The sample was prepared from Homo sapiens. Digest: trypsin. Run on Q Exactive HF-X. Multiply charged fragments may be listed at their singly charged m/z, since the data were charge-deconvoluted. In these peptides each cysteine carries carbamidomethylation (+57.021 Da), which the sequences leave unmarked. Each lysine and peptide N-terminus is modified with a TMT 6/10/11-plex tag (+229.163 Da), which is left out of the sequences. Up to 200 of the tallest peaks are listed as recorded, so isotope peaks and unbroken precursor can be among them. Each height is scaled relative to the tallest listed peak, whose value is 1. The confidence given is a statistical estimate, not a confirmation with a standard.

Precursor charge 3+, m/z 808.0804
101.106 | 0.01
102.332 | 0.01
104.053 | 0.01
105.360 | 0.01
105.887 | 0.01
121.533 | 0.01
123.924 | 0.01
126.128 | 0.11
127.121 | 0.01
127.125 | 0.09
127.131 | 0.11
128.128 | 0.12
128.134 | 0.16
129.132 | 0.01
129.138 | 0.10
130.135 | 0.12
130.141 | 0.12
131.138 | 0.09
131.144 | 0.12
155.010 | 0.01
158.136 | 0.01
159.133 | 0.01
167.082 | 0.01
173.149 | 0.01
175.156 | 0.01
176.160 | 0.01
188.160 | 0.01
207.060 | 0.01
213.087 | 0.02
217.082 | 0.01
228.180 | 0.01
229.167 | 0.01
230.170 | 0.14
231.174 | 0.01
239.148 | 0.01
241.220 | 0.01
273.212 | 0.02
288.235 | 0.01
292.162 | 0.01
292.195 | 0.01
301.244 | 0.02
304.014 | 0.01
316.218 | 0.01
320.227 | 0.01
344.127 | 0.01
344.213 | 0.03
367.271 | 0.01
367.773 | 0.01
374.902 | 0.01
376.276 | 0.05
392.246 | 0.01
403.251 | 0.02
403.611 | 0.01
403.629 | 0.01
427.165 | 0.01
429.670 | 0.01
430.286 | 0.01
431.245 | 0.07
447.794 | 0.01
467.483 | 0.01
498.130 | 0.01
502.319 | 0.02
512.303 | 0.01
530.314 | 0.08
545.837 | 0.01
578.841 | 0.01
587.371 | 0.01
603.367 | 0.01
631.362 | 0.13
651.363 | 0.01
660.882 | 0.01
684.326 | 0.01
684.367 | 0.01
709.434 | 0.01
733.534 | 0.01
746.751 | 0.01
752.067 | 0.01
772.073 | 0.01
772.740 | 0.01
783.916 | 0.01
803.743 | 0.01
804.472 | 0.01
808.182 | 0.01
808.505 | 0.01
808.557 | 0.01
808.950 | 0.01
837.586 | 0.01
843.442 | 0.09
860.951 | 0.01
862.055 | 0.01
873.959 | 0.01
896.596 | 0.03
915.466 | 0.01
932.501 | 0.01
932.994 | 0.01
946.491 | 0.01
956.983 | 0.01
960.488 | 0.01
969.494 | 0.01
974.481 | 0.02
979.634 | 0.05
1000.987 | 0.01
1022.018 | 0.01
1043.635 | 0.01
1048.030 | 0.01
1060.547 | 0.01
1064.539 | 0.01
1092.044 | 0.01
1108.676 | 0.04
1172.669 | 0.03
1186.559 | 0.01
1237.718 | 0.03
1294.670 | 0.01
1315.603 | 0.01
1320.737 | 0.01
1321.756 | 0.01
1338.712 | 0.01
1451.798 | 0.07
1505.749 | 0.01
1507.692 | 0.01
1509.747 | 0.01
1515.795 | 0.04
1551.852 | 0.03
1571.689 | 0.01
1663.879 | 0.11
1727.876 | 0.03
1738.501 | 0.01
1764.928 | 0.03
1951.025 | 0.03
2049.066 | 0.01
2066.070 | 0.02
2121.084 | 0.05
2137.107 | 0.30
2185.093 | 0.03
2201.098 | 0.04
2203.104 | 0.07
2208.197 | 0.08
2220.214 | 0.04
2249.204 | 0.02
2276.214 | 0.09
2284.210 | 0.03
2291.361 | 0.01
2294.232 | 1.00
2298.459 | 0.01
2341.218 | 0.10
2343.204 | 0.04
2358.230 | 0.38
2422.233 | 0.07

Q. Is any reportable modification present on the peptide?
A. Yep: oxidation on M8 and oxidation on M11.

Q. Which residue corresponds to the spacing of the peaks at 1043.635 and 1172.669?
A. A difference of 129.034 is observed; it matches glutamate (E), residue mass 129.043.

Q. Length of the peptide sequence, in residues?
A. 14 residues long.

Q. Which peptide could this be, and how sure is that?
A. NSVTPDMM(+15.99)EEM(+15.99)YKK (prob. 95%)

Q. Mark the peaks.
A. y1 at 376.276 | y2 at 733.534 | y2++ at 367.271 | y3 at 896.596 | y4 at 1043.635 | y5 at 1172.669 | y6++ at 651.363 | b1 at 344.213 | b2 at 431.245 | b3 at 530.314 | b4 at 631.362 | b6 at 843.442 | b7 at 974.481 | y4-CH4SO at 979.634 | y5-CH4SO at 1108.676 | y6-CH4SO at 1237.718 | y8-CH4SO at 1515.795 | y10-CH4SO at 1727.876 | b3-H2O at 512.303 | b9-CH4SO at 1186.559 | b10-CH4SO at 1315.603 | a1 at 316.218 | a2 at 403.251 | a3 at 502.319 | a4 at 603.367 | a7 at 946.491 | prec at 2422.233 | immonium M at 104.053 | tag ion at 230.170 | tag reporter at 126.128 | tag reporter at 127.121 | tag reporter at 127.125 | tag reporter at 127.131 | tag reporter at 128.128 | tag reporter at 128.134 | tag reporter at 129.132 | tag reporter at 129.138 | tag reporter at 130.135 | tag reporter at 130.141 | tag reporter at 131.138 | tag reporter at 131.144 | tag ion isotope at 231.174

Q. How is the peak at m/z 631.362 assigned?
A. At m/z 631.362 the ion is b4, which denotes the first 4 residues (NSVT), charge 1+.

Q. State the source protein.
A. Large ribosomal subunit protein uL18 (RPL5, P46777), residues 229 to 242.

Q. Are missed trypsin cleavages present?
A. 1, namely after K13.